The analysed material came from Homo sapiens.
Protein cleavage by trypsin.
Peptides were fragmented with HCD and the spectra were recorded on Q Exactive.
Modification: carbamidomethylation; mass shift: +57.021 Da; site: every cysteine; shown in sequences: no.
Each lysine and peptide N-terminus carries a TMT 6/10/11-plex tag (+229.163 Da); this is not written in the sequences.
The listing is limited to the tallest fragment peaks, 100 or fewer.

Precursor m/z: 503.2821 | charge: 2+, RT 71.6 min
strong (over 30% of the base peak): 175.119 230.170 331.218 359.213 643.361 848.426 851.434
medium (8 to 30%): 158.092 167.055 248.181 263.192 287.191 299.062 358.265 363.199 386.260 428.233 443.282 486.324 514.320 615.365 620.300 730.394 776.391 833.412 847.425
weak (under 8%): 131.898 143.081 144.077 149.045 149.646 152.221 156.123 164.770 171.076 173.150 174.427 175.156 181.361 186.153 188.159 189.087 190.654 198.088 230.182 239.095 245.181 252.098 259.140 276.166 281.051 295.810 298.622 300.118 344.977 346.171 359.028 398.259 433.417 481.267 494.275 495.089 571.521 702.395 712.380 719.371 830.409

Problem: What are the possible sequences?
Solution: GVGAESTR
Est. probability: 0.99

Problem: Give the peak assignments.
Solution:
158.092 y1-NH3
175.119 y1
230.170 cleaved tag
259.140 y2-NH3
276.166 y2
287.191 b1
346.171 y3-NH3
358.265 a2
363.199 y3
386.260 b2
443.282 b3
486.324 a4
494.275 parent-H2O++
514.320 b4
615.365 a5
620.300 y6
643.361 b5
702.395 a6
712.380 b6-H2O
719.371 y7
730.394 b6

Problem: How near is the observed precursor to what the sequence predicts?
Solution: The calculated m/z is 503.2800, so the error is +4.3 ppm.

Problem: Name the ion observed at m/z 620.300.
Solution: m/z 620.300 = y6; the last 6 residues (GAESTR), charge 1+.

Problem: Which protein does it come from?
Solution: WD repeat- and FYVE domain-containing protein 4 (WDFY4, Q6ZS81), residues 1836 to 1843.